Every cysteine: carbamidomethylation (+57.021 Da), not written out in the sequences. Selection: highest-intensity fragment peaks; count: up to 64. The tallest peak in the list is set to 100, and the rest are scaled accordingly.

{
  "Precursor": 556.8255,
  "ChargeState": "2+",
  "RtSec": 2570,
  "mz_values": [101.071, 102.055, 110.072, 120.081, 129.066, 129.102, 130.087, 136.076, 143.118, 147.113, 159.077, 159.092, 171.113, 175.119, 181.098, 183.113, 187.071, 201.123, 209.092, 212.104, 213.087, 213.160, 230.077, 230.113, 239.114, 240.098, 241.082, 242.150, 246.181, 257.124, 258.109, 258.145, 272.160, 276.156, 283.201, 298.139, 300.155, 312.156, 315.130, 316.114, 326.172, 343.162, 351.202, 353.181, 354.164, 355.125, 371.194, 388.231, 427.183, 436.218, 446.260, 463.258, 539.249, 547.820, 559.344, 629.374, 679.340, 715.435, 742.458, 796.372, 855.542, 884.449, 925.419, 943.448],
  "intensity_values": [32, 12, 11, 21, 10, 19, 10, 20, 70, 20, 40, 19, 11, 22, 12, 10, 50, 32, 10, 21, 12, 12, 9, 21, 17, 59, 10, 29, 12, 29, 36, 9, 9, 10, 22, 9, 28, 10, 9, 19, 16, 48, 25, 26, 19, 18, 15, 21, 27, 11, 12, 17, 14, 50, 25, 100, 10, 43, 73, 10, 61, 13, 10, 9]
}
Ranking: {"QEILAGIGGVR": "almost certain, 99%"}
Formula: C48H85N15O15 | Theoretical neutral mass: 1111.6350 Da | Precursor error: +1.3 ppm | Explained intensity: 39% | Cleavages seen: 5 of 10
Ion assignments: 101.071 (a1) | 102.055 (Imm-E) | 175.119 (y1) | 230.113 (a2) | 240.098 (b2-H2O) | 241.082 (b2-NH3) | 242.150 (int(LAG)) | 258.109 (b2) | 353.181 (b3-H2O) | 354.164 (b3-NH3) | 371.194 (b3) | 388.231 (y4) | 547.820 (p-H2O 2+) | 629.374 (y7) | 742.458 (y8) | 855.542 (y9)

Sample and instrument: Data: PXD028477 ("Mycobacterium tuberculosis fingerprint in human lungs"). The study's record names Homo sapiens and Mycobacterium tuberculosis H37Rv. Recorded for this sample: material: exhaled breath condensate; extract: total protein, trypsin digest. Protease used: trypsin. Measured on Q Exactive HF-X.